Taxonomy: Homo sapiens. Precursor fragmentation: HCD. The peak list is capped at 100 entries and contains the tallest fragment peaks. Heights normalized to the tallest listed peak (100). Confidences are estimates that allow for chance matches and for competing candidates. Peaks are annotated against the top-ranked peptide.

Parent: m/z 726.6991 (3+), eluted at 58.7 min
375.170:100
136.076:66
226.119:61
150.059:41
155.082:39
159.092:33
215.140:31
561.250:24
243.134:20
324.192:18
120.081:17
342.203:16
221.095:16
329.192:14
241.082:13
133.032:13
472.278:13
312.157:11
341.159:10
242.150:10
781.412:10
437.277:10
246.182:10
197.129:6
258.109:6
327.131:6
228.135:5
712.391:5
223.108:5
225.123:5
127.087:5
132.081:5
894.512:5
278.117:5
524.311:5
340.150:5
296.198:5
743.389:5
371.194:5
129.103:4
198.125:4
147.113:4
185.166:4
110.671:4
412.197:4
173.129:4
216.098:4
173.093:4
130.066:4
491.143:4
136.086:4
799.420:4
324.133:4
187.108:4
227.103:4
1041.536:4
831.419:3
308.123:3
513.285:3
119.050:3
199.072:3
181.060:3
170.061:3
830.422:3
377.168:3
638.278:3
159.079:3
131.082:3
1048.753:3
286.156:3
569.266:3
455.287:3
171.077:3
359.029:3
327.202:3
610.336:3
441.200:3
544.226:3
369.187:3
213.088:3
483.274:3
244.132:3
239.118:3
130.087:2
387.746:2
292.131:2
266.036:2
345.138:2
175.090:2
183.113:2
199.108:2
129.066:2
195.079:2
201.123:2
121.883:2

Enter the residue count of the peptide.
20 residues long.

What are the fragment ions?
{"127.087": "internal PG-CO", "129.066": "internal GA", "136.076": "Imm-Y", "150.059": "y1", "155.082": "internal PG", "159.092": "Imm-W", "173.129": "internal SI-CO", "183.113": "internal SI-H2O", "201.123": "internal SI", "215.140": "a2", "221.095": "y2", "225.123": "b2-H2O", "226.119": "internal PGA", "228.135": "internal GAV", "242.150": "internal IQ", "243.134": "b2", "258.109": "internal QE", "278.117": "y3", "286.156": "internal VW", "292.131": "internal YGA", "308.123": "internal SYG", "324.192": "b3-H2O", "327.131": "internal QES-H2O", "327.202": "internal GAVV", "341.159": "internal WPG", "342.203": "b3", "345.138": "internal QES", "371.194": "internal IQE", "375.170": "y4", "412.197": "internal WPGA", "437.277": "b4-H2O", "455.287": "b4", "561.250": "y5", "712.391": "b6", "781.412": "b7-H2O", "799.420": "b7", "830.422": "y8", "1041.536": "b9"}

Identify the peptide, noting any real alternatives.
EIVIQESIESYGAVVWPGAM
Confidence: confident, 99%

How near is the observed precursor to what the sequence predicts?
The error is +1.8 ppm, given a calculated m/z of 726.6978.

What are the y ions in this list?
y1, y2, y3, y4, y5 and y8.

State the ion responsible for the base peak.
The m/z 375.170 peak is y4, meaning the last 4 residues (PGAM), charge 1+.